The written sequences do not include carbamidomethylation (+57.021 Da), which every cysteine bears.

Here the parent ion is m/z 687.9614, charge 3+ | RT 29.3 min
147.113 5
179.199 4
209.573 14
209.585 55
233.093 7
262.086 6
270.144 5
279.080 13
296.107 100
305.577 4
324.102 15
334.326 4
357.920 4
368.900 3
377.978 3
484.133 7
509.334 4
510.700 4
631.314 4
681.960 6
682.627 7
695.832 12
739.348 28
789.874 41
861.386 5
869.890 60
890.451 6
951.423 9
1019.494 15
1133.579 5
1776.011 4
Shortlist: {"CYCTSEELEQMREAQK": "confident, 99%"}
Elemental formula: C82H132N24O32S3; Calculated mass: 2060.8602 Da; Matched intensity: 68%; Observed mass: 2060.862 Da; Residues the ladder does not order: E7-L8, Q10-Q15
Peaks accounted for: [(147.113, "y1"), (890.451, "y7"), (1019.494, "y8"), (631.314, "y10^2"), (695.832, "y11^2"), (739.348, "y12^2"), (789.874, "y13^2"), (869.890, "y14^2"), (951.423, "y15^2"), (324.102, "b2"), (484.133, "b3"), (296.107, "a2"), (681.960, "precursor-18^3"), (262.086, "internal-CT")]

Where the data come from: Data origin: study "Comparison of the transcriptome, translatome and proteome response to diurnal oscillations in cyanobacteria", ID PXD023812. The material is from Synechocystis sp. PCC 6803 substr. GT-I. The enzyme used for digestion was trypsin. Recorded with HCD fragmentation (instrument: Q Exactive HF).